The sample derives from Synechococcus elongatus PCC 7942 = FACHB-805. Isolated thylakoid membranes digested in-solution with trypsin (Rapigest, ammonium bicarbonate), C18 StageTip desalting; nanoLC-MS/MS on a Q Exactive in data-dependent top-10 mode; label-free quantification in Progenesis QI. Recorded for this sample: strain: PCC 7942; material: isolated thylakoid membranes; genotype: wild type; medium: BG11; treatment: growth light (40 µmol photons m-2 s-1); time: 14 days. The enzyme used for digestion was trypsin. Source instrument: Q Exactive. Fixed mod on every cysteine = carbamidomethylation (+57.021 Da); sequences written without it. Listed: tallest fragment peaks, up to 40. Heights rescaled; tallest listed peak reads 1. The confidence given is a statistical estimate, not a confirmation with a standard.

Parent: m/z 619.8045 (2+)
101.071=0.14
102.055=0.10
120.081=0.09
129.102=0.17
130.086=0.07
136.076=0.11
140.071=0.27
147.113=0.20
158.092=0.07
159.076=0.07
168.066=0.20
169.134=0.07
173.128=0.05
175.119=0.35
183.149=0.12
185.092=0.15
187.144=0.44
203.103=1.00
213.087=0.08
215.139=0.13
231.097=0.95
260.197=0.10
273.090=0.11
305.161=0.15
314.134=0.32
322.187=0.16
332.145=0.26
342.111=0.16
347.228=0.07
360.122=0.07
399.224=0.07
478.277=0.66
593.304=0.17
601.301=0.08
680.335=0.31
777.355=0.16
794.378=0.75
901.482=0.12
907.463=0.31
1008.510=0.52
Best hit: TETLNSDGVFR
Probability correct: 0.99
Modifications: none | Chemical formula: C52H83N15O20 | Monoisotopic mass: 1237.5939 Da | Precursor mass error: +0.5 ppm | Explained intensity: 74% | Bond coverage: 8 of 10 | Source protein: Photosystem II CP47 reaction center protein (psbB, P31094) | Species: Synechococcus elongatus | Neutral mass: 1237.594 Da | Order not fixed by the main ion series: T1-E2, G8-V9
Marked peaks:
175.119 y1
322.187 y2
478.277 y4
593.304 y5
680.335 y6
794.378 y7
907.463 y8
1008.510 y9
231.097 b2
332.145 b3
158.092 y1-NH3
305.161 y2-NH3
777.355 y7-NH3
213.087 b2-H2O
314.134 b3-H2O
203.103 a2
187.144 TL-CO internal
215.139 TL internal
102.055 Imm-E
120.081 Imm-F